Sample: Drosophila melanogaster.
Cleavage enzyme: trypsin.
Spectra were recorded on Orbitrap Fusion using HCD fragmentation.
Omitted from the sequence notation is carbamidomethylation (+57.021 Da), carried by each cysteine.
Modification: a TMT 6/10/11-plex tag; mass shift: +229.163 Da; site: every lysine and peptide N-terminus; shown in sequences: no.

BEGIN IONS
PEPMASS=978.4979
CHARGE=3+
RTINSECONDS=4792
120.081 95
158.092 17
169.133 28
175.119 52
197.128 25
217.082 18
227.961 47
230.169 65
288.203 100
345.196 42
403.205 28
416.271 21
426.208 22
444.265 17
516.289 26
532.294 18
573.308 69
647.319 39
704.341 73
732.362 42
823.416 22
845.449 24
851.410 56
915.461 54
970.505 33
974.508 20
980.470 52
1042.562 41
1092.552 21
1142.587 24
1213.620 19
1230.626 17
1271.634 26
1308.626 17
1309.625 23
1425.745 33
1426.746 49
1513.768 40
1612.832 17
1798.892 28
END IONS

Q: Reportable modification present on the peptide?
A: The answer is no.

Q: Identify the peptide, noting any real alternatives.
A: SSQDGFQLSELSPVQQQLSEINNR (confidence 99%)

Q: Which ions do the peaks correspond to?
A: imm F at 120.081; b5 at 704.341; cleaved tag at 230.169; b6 at 851.410; y1 at 175.119; y12 13C at 1426.746; y6 at 732.362; b4 at 647.319; y12 at 1425.745; y3 at 403.205; y4 at 516.289; y7 at 845.449; b10 13C at 1309.625; a6 at 823.416; b8 at 1092.552; b3 at 532.294; y1-NH3 at 158.092; b10 at 1308.626

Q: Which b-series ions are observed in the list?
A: b3, b4, b5, b6, b8 and b10.

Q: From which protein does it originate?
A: Short stop, isoform H (shot, A1Z9J3), residues 5645 to 5668.

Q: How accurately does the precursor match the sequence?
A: Calculated m/z 978.4983 implies an error of -0.4 ppm.

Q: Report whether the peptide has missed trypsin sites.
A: Zero missed sites.